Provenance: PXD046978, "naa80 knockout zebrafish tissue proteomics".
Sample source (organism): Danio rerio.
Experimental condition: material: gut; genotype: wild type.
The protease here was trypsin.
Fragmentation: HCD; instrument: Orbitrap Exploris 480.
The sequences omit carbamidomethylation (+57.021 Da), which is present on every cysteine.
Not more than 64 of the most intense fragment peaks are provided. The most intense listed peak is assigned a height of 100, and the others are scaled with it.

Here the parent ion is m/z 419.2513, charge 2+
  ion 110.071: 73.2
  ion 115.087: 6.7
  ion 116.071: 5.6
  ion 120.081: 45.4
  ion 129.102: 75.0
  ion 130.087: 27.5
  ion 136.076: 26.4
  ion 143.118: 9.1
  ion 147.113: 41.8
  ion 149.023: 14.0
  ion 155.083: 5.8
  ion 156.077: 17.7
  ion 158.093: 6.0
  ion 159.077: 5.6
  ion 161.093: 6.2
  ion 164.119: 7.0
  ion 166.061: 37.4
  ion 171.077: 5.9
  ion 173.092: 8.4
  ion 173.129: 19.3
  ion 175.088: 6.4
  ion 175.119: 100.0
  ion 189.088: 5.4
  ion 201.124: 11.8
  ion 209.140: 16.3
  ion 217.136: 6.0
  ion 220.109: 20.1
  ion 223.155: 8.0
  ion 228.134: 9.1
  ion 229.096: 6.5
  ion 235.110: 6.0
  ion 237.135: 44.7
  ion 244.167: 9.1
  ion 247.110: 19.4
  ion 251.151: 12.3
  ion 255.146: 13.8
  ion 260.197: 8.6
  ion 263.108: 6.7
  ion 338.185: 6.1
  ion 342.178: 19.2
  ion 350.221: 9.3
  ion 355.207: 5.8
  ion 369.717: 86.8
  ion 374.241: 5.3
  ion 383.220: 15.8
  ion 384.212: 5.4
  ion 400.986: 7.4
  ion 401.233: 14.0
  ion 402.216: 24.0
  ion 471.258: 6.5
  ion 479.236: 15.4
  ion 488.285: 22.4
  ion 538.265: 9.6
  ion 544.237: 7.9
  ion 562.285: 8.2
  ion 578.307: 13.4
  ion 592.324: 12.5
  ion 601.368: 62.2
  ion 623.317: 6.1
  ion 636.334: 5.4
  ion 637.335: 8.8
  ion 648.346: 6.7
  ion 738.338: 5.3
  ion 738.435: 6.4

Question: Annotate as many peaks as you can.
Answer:
| m/z | ion |
|---|---|
| 147.113 | y1+ +K |
| 260.197 | y2+ +L |
| 374.241 | y3+ +N |
| 488.285 | y4+ +N |
| 601.368 | y5+ +I |
| 738.435 | y6+ +H |
| 369.717 | y6++ |
| 237.135 | b2+ +VH |
| 350.221 | b3+ +I |
| 578.307 | b5+ +NN |
| 129.102 | y1-H2O+ |
| 130.087 | y1-NH3+ |
| 471.258 | y4-NH3+ |
| 209.140 | a2+ |
| 342.178 | INN internal |
| 479.236 | HINN internal |
| 110.071 | imm H |

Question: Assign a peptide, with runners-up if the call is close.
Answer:
1. VHINNLK	0.98

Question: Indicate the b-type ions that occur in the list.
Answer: b2, b3 and b5.

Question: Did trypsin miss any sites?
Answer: There are none.

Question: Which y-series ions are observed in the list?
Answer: y1, y2, y3, y4, y5 and y6.

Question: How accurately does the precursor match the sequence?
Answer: Computed m/z 419.2507, giving +1.4 ppm error.